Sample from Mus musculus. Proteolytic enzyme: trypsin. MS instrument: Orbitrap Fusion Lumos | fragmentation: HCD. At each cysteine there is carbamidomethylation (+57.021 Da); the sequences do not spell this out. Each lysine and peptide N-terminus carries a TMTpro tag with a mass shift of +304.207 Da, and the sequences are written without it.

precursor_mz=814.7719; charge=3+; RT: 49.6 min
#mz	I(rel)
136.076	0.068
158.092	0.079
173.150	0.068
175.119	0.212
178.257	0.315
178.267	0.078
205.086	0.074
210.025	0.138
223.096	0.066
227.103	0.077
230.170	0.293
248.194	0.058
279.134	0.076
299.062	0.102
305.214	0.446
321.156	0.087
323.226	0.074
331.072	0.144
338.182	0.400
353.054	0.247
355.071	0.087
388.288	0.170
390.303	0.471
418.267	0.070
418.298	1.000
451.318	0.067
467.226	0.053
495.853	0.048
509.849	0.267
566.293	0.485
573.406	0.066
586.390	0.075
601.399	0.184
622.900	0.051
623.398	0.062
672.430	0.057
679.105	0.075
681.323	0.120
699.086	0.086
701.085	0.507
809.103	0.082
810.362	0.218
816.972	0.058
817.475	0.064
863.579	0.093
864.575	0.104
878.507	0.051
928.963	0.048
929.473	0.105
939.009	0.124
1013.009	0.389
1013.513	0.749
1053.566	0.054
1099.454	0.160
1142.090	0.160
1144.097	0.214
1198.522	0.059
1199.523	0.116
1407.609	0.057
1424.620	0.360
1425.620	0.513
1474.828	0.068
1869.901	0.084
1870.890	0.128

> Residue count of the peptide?
16 residues long.

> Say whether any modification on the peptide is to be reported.
Yes. What should be reported: deamidation on Q14.

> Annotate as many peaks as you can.
175.12 (y1 +R); 338.18 (y2 +Y); 467.23 (y3 +Q(+0.98)); 566.29 (y4 +V); 681.32 (y5 +D); 810.36 (y6 +E); 1099.45 (y9 +SSD); 1198.52 (y10 +V); 1424.62 (y12 +PE); 928.96 (y13²⁺ +K); 1013.01 (y15²⁺ +PA); 418.30 (b1 +L); 586.39 (b3 +PA); 509.85 (b4²⁺ +K); 622.90 (b6²⁺ +PE); 672.43 (b7²⁺ +V); 816.97 (b10²⁺ +SSD); 939.01 (b12²⁺ +ED); 158.09 (y1-NH3); 321.16 (y2-NH3); 390.30 (a1); 809.10 (prec-NH3³⁺); 227.10 (internal-PE); 601.40 (internal-PAK); 136.08 (imm(Y)); 305.21 (cleaved tag); 623.40 (b6²⁺ M+1); 817.48 (b10²⁺ M+1); 929.47 (y13²⁺ M+1); 1013.51 (y15²⁺ M+1); 1425.62 (y12 M+1)

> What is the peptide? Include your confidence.
LPAKPEVSSDEDVQ(+0.98)YR
Confidence: almost certain

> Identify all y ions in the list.
y1, y2, y3, y4, y5, y6, y9, y10, y12, y13 and y15.